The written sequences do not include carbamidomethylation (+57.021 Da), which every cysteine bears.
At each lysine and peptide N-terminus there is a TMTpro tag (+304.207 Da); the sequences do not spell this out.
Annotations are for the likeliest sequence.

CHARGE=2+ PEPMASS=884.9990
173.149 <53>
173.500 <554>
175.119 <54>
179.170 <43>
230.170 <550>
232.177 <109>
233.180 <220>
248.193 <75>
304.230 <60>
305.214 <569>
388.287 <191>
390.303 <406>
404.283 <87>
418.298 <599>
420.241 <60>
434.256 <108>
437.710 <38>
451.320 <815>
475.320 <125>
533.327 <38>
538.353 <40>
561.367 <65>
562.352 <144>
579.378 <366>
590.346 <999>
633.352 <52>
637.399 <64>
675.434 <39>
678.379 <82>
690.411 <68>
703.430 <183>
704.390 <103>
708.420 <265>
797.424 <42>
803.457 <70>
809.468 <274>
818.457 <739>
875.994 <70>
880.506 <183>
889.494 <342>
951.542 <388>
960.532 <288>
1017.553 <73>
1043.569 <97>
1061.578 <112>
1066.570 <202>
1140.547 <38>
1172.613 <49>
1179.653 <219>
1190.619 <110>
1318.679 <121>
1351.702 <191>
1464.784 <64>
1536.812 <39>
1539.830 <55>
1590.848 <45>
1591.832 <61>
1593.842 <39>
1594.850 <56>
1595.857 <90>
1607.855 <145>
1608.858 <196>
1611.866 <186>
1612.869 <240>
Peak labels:
| m/z | ion |
|---|---|
| 305.214 | whole tag |
| 390.303 | a1+ |
| 418.298 | b1+ |
| 451.320 | y1+ |
| 475.320 | b2+ |
| 561.367 | y2-H2O+ |
| 562.352 | a3+ |
| 579.378 | y2+ |
| 590.346 | b3+ |
| 675.434 | a4+ |
| 690.411 | y3-H2O+ |
| 703.430 | b4+ |
| 708.420 | y3+ |
| 809.468 | y4+ |
| 818.457 | b5+ |
| 875.994 | precursor-H2O++ |
| 880.506 | y5+ |
| 889.494 | b6+ |
| 951.542 | y6+ |
| 960.532 | b7+ |
| 1043.569 | b8-H2O+ |
| 1061.578 | b8+ |
| 1066.570 | y7+ |
| 1172.613 | b9-H2O+ |
| 1179.653 | y8+ |
| 1190.619 | b9+ |
| 1318.679 | b10+ |
| 1351.702 | y10+ |
Likeliest peptide: LGDIDAATEQK
Assignment confidence: very strong, 99%
Modifications: only the fixed ones
Elemental formula: C64[13C]14H131N15[15N]4O26
Theoretical neutral mass: 1767.9864 Da
Error: -1.7 ppm
Explained intensity: 67%
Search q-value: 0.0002
Protein match: Oxysterol-binding protein (Osbpl10, F1LWM8)
Protein positions: 713-723
Observed mass: 1767.983 Da
Order not shown by the fragments: none

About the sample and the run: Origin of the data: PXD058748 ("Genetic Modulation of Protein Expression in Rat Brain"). Source organism: Rattus norvegicus. Conditions of this sample: material: whole brain. The peptides result from digestion with trypsin. Recorded with HCD fragmentation (instrument: Orbitrap Fusion).